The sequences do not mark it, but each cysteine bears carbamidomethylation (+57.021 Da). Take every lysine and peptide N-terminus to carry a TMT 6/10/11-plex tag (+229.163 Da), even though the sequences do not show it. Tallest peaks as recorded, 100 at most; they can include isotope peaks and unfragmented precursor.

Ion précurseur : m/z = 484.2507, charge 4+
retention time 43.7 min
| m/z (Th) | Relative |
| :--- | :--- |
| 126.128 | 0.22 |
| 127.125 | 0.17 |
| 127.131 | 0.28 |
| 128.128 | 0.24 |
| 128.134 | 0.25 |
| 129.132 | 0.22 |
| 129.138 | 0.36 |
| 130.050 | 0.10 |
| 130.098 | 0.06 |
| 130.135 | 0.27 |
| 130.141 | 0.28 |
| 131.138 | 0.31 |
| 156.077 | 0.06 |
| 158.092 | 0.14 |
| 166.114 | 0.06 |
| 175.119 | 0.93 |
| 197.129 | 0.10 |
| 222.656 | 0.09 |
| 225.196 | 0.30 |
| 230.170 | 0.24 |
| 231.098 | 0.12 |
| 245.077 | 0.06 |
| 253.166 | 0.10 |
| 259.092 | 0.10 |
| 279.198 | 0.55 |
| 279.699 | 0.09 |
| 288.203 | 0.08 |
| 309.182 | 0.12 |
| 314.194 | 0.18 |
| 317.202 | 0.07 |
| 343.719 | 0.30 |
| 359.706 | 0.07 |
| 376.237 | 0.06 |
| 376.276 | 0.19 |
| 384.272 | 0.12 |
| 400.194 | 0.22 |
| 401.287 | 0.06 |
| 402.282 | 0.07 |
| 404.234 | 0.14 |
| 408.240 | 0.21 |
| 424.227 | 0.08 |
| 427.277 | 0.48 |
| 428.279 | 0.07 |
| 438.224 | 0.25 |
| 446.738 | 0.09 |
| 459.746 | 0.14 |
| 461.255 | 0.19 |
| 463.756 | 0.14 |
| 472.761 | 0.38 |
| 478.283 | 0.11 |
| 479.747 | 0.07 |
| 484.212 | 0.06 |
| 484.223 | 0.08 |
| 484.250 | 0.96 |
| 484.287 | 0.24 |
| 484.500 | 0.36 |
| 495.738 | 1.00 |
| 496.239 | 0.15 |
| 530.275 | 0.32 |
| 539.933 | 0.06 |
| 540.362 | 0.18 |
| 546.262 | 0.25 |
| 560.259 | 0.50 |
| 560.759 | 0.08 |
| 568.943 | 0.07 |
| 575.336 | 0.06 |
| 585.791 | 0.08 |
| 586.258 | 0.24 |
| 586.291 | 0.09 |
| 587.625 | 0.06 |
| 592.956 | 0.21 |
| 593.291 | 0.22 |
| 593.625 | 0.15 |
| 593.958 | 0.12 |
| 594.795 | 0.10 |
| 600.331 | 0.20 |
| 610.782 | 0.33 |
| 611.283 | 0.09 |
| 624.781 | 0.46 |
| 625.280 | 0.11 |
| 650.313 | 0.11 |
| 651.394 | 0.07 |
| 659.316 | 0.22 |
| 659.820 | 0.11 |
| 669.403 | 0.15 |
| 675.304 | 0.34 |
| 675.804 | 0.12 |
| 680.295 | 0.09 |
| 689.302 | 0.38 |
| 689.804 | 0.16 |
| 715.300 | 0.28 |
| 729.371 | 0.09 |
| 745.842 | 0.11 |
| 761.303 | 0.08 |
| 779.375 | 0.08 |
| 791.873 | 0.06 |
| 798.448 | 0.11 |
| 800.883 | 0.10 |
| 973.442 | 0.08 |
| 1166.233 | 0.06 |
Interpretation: SSGREEDEEELLRR [very high, 99%]
Elemental formula: C75[13C]4H133N24[15N]O31
Theoretical neutral mass: 1932.9704 Da
Precursor error: +1.7 ppm
Explained intensity: 73%
Backbone bonds with an ion: 13 of 13
Protein match: Actin-binding LIM protein 1 (Ablim1, Q8K4G5)
Peak identities:
126.128,tag reporter
127.125,tag reporter
127.131,tag reporter
128.128,tag reporter
128.134,tag reporter
129.132,tag reporter
129.138,tag reporter
130.135,tag reporter
130.141,tag reporter
131.138,tag reporter
158.092,y1-NH3
166.114,y2++
175.119,y1
222.656,y3++
230.170,tag ion
231.098,EE-CO internal
245.077,ED internal
259.092,EE internal
279.198,y4++
279.699,y4++ iso1
309.182,b4++
314.194,y2-NH3
317.202,b1
343.719,y5++
376.237,a2
404.234,b2
408.240,y6++
427.277,y3-NH3
428.279,y3-NH3 iso1
438.224,b6++
461.255,b3
463.756,y7-H2O++
472.761,y7++
479.747,prec-H2O++++
484.250,prec++++
484.500,prec++++ iso1
495.738,b7++
496.239,b7++ iso1
530.275,y8++
539.933,y13+++
540.362,y4-NH3
560.259,b8++
560.759,b8++ iso1
585.791,y9-H2O++
586.291,y9-H2O++ iso1
594.795,y9++
600.331,b4-NH3
624.781,b9++
625.280,b9++ iso1
650.313,y10-H2O++
659.316,y10++
659.820,y10++ iso1
669.403,y5-NH3
680.295,b10-H2O++
689.302,b10++
689.804,b10++ iso1
729.371,b5-NH3
745.842,b11++
798.448,y6-NH3
800.883,y13-NH3++
973.442,b7-NH3

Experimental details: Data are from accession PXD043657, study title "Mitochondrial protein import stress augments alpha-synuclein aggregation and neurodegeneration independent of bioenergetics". Derived from Mus musculus. Experimental condition: material: spinal cord, Triton X-100 insoluble fraction; extract: 0.5% Triton X-100 insoluble fraction. The digesting enzyme was trypsin. MS instrument: Orbitrap Fusion Lumos.